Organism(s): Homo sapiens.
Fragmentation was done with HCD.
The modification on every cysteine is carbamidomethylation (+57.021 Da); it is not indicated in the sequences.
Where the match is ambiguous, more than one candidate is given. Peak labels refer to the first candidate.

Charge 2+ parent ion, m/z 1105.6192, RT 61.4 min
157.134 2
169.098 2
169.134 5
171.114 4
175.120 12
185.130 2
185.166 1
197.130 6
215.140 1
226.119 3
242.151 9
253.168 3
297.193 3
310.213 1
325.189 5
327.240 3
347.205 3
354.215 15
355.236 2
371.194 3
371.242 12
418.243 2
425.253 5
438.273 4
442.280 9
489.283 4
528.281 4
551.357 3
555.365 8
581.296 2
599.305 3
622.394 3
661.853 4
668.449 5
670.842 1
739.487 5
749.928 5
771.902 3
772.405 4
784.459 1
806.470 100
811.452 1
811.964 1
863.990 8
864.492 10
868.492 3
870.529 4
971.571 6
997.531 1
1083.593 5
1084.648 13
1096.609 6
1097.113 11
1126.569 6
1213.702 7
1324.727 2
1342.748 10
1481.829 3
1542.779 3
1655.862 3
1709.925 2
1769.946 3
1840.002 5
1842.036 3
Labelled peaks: 175.120 is y1 +R | 371.242 is y3 +PV | 442.280 is y4 +A | 555.365 is y5 +L | 668.449 is y6 +I | 739.487 is y7 +A | 870.529 is y8 +M | 971.571 is y9 +T | 1213.702 is y11 +EL | 1342.748 is y12 +E | 749.928 is y13++ +R | 806.470 is y14++ +I | 863.990 is y15++ +D | 171.114 is b2 +IG | 242.151 is b3 +A | 355.236 is b4 +L | 599.305 is b6 +ED | 868.492 is b8 +IR | 997.531 is b9 +E | 1126.569 is b10 +E | 1542.779 is b14 | 771.902 is b14++ | 1655.862 is b15 +I | 1840.002 is b17 +LA | 354.215 is y3-NH3 | 425.253 is y4-NH3 | 1324.727 is y12-H2O | 1481.829 is y13-NH3 | 1709.925 is y15-NH3 | 581.296 is b6-H2O | 661.853 is b12-H2O++ | 327.240 is a4 | 1096.609 is prec-H2O++ | 1097.113 is prec-NH3++ | 157.134 is int AL-CO | 169.098 is int AP | 169.134 is int PV-CO | 185.130 is int AL | 197.130 is int PV | 215.140 is int LT | 371.194 is int GALE | 528.281 is int IREE | 772.405 is b14++ 13C | 864.492 is y15++ 13C
Best hit: IGALEDIREELTMAILAPVR
Confidence in the match: very strong, 99%
Next best: none
Modifications: none | Calculated mass: 2209.2140 Da | Share of listed intensity explained: 84%